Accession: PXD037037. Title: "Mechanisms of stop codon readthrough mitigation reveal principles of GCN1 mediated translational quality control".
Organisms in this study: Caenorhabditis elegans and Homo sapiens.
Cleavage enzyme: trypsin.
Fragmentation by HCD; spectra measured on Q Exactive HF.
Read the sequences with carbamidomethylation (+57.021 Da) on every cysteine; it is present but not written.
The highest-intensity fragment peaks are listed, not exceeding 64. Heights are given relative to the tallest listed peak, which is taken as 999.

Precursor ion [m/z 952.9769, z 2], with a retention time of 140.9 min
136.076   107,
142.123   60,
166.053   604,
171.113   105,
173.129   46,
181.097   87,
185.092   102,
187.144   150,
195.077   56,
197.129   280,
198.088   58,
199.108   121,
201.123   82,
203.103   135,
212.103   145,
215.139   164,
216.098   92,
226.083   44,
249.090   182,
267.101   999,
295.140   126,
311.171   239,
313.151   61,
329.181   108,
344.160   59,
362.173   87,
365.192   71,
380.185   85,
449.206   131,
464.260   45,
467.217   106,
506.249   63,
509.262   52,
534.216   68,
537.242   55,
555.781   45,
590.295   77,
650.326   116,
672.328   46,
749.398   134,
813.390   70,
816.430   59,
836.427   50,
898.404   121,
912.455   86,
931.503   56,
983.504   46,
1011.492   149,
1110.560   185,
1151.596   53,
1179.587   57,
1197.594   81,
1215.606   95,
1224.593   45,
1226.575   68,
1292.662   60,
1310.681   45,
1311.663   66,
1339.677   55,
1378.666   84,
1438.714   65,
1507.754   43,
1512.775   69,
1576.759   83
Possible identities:
1. LTNPTYGDLNHLVSLTM(ox) - almost certain
Elemental formula: C83H133N21O28S
Theoretical neutral mass: 1903.9350 Da
Matched intensity: 74%
Bonds covered: 11 of 16
Precursor neutral mass: 1903.939 Da
Cleavage: one end was not made by the enzyme
Order taken from the database: L1-T2, P4-T5, G7-N10
Assignments: y1 166.053 | y2 267.101 | y3 380.185 | y4 467.217 | y7 816.430 | y11 1215.606 | y12 1378.666 | y14 1576.759 | b2 215.139 | b3 329.181 | b11 1226.575 | b12 1339.677 | y2-CH4SO 203.103 | y2-H2O 249.090 | y3-H2O 362.173 | y4-H2O 449.206 | y8-H2O 912.455 | y11-H2O 1197.594 | y14-CH4SO 1512.775 | b2-H2O 197.129 | b3-H2O 311.171 | b6-H2O 672.328 | b14-H2O 1507.754 | a2 187.144 | a12 1311.663 | int. PT-CO 171.113 | int. SL-CO 173.129 | int. PT-H2O 181.097 | int. TN-H2O 198.088 | int. PT 199.108 | int. SL 201.123 | int. NP 212.103 | int. TN 216.098 | int. TNP-H2O 295.140 | int. TNP 313.151 | int. LNH 365.192 | int. NHLV 464.260 | int. PTYGD 534.216 | imm. Y 136.076